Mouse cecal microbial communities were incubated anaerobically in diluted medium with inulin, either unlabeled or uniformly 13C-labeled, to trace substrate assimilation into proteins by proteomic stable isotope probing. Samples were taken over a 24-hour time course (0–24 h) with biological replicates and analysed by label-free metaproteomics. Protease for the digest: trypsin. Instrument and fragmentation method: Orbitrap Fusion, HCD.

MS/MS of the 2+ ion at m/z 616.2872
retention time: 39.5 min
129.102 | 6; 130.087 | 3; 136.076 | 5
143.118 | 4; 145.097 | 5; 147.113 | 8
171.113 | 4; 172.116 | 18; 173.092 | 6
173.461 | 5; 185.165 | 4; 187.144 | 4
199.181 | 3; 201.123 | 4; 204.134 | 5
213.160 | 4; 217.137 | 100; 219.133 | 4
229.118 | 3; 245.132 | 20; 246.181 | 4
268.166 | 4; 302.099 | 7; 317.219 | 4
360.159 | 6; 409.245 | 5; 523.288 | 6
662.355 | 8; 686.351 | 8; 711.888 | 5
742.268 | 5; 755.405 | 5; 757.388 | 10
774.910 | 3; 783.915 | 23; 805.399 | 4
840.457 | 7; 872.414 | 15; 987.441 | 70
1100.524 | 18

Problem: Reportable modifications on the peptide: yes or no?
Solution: None.

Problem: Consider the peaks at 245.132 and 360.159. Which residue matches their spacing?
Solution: The interval measures 115.027 and matches aspartate (D), residue mass 115.027.

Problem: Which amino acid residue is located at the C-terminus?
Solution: The residue is lysine (K).

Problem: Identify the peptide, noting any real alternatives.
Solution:
#1 MLDDAYNYVK, firm, 99%

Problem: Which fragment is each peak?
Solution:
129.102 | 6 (y(1)-18); 130.087 | 3 (y(1)-17); 136.076 | 5 (Y immonium)
143.118 | 4 (n/a); 145.097 | 5 (n/a); 147.113 | 8 (y(1))
171.113 | 4 (n/a); 172.116 | 18 (n/a); 173.092 | 6 (n/a)
173.461 | 5 (n/a); 185.165 | 4 (n/a); 187.144 | 4 (n/a)
199.181 | 3 (n/a); 201.123 | 4 (internal LD-28); 204.134 | 5 (n/a)
213.160 | 4 (n/a); 217.137 | 100 (a(2)); 219.133 | 4 (n/a)
229.118 | 3 (internal LD); 245.132 | 20 (b(2)); 246.181 | 4 (y(2))
268.166 | 4 (n/a); 302.099 | 7 (internal DDA); 317.219 | 4 (n/a)
360.159 | 6 (b(3)); 409.245 | 5 (y(3)); 523.288 | 6 (y(4))
662.355 | 8 (n/a); 686.351 | 8 (y(5)); 711.888 | 5 (n/a)
742.268 | 5 (n/a); 755.405 | 5 (n/a); 757.388 | 10 (y(6))
774.910 | 3 (n/a); 783.915 | 23 (n/a); 805.399 | 4 (n/a)
840.457 | 7 (n/a); 872.414 | 15 (y(7)); 987.441 | 70 (y(8))
1100.524 | 18 (y(9))

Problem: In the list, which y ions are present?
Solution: y1, y2, y3, y4, y5, y6, y7, y8 and y9.